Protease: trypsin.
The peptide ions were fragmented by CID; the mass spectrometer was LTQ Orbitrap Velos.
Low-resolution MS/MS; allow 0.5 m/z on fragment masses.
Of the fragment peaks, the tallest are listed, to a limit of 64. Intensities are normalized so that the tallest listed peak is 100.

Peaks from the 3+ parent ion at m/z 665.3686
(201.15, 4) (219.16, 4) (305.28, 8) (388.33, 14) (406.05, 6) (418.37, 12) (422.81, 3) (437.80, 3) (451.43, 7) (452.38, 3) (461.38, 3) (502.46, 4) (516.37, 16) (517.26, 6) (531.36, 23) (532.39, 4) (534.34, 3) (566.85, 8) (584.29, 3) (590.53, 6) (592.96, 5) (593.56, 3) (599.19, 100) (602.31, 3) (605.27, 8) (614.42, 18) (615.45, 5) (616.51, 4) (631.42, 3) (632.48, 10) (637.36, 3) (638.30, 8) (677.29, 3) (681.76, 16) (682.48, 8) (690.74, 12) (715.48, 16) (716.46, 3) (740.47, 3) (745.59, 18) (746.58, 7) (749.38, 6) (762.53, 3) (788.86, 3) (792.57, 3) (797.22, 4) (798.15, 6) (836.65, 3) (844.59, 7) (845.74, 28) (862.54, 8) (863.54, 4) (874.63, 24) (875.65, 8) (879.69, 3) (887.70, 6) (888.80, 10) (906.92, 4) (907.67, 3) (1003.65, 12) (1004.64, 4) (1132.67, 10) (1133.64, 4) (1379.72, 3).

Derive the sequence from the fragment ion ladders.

Taking the precursor at m/z 665.3686 with its charge of 3+, we get a neutral mass of 1993.084 Da.

y ions: C-terminus first, starting mass water plus a proton (19.018):
y2 614.42: +595.40 = a gap that fits K(+304.21) + Y (order open)
y3 715.48: +101.06 = T
y4 862.54: +147.06 = a gap consistent with F, or M(+15.99)
MH+ minus the last y ion: 1131.55 = an open gap

Here is the b series, read from the N-terminus and starting from a proton (1.007):
b1 418.37: +417.36 = L/I with the terminal +304.21
b2 531.36: +112.99 = L/I
b3 632.48: +101.12 = T
b4 745.59: +113.11 = L/I
b5 874.63: +129.04 = E
b6 1003.65: +129.02 = E
b7 1132.67: +129.02 = E

From these steps alone: [+304.2054]-LLTLEEE[147.06]T[595.40]. L = Leu or Ile.

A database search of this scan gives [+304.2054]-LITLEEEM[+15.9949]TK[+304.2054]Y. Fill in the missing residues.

M[+15.9949] weighs 147.035, for the gap of 147.06.
K[+304.2054]Y weighs 595.364, for the gap of 595.40.
Calculated mass 1993.090 Da; observed 1993.084 Da.

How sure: 99%
Annotated peaks: 418.37 b1 | 437.80 b5++ | 502.46 b6++ | 531.36 b2 | 532.39 b2 M+1 | 566.85 b7++ | 614.42 y2 | 615.45 y2 M+1 | 631.42 b8-H2O++ | 632.48 b3 | 681.76 y8++ or b9-H2O++ | 690.74 b9++ | 715.48 y3 | 716.46 y3 M+1 | 745.59 b4 | 746.58 b4 M+1 | 788.86 y10++ | 844.59 y4-H2O | 862.54 y4 | 863.54 y4 M+1 | 874.63 b5 | 875.65 b5 M+1 | 1003.65 b6 | 1004.64 b6 M+1 | 1132.67 b7 | 1133.64 b7 M+1